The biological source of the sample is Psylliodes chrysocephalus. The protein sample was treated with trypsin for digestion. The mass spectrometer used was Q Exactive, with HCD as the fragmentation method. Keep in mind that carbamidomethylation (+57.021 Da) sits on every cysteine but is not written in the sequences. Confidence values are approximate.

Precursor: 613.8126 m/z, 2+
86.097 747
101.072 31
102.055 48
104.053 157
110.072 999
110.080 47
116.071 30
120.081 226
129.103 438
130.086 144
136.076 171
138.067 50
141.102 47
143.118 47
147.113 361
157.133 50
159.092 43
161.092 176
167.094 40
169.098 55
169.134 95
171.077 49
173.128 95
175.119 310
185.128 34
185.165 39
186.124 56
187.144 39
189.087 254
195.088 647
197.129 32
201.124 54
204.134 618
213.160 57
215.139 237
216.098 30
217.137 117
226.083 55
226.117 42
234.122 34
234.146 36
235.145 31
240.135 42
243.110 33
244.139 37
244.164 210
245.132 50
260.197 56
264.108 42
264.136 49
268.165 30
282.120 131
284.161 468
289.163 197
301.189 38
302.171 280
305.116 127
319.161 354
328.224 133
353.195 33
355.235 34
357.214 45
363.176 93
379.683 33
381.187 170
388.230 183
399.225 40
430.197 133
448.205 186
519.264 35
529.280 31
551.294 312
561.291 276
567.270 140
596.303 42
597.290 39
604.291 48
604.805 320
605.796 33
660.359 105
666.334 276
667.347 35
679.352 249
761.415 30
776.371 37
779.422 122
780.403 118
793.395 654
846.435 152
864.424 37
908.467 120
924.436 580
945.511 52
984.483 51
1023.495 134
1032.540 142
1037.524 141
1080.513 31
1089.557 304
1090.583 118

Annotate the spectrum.
147.11 y1+, 204.13 y2+, 319.16 y3+, 448.21 y4+, 561.29 y5+, 660.36 y6+, 846.44 y7+, 945.51 y8+, 1032.54 y9+, 1089.56 y10+, 195.09 b2+, 282.12 b3+, 381.19 b4+, 567.27 b5+, 666.33 b6+, 779.42 b7+, 908.47 b8+, 1023.50 b9+, 1080.51 b10+, 129.10 y1-H2O+, 130.09 y1-NH3+, 186.12 y2-H2O+, 430.20 y4-H2O+, 264.11 b3-H2O+, 363.18 b4-H2O+, 761.42 b7-H2O+, 167.09 a2+, 353.20 a4+, 604.81 p-H2O++, 185.17 internal VL-CO, 213.16 internal VL, 86.10 imm L/I, 102.06 imm E, 110.07 imm H, 159.09 imm W

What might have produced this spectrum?
#1 HGSVWVLEDGK - high, 99%

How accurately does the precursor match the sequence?
Theoretical m/z = 613.8118, thus error = +1.2 ppm.

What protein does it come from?
Uncharacterized protein (PSYICH_LOCUS13008, A0A9P0GJU6), residues 234 to 244.

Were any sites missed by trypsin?
No site was missed.